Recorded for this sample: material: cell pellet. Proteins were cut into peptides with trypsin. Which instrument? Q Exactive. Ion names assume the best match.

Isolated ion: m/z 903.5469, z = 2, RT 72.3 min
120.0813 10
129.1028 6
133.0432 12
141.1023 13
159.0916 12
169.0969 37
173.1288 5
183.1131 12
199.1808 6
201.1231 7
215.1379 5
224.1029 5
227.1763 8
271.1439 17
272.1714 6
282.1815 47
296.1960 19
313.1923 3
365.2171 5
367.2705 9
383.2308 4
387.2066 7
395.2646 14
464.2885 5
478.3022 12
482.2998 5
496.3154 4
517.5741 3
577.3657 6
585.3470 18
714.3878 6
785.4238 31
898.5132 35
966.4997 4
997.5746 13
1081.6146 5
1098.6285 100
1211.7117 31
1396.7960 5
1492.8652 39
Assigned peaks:
y(10)	1098.6285
internal LPA	282.1815
y(14)	1492.8652
internal PA	169.0969
y(8)	898.5132
y(11)	1211.7117
y(7)	785.4238
b(3)-H2O	296.1960
y(5)	585.3470
internal LPAL	395.2646
y(9)	997.5746
internal PA-CO	141.1023
b(2)-H2O	183.1131
internal LI	227.1763
b(2)	201.1231
internal LI-CO	199.1808
y(6)	714.3878
y(2)	272.1714
b(6)-H2O	577.3657
b(5)-H2O	464.2885
internal TL	215.1379
a(2)	173.1288
b(5)	482.2998
internal PALIT	496.3154
internal TLPA	383.2308
Plausible peptides:
  VTLPALITVLAEANKPR (confidence 99%)
Modified residues: none
Elemental formula: C82H144N22O23
Calculated mass: 1805.0775 Da
Mass error: +1.0 ppm
Backbone bonds with an ion: 11 of 16
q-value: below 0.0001
Observed mass: 1805.079 Da
Stretches of unproven order: V1-T2, P4-A5, A13-K15, P16-R17